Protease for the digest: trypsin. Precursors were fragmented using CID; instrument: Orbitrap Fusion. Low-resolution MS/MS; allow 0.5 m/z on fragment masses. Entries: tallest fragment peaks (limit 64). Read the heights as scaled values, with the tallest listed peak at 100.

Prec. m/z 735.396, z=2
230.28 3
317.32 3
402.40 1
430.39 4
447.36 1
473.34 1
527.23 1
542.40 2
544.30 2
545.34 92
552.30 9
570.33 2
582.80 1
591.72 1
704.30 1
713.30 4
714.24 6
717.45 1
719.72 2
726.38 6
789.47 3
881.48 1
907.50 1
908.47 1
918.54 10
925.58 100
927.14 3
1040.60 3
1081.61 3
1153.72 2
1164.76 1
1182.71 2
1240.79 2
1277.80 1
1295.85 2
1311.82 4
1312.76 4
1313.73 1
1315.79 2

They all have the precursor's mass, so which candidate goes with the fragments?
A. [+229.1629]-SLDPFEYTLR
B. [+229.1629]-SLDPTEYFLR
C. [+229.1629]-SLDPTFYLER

Which one? A, [+229.1629]-SLDPFEYTLR. Matched b and y ions stand at 12 for A, 8 for B and 7 for C.

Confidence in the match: very high
Interpreted peaks:
552.30: y4
925.58: y7
1040.60: y8
317.32: b1
430.39: b2
545.34: b3
789.47: b5
918.54: b6
1081.61: b7
1182.71: b8
1295.85: b9
402.40: a2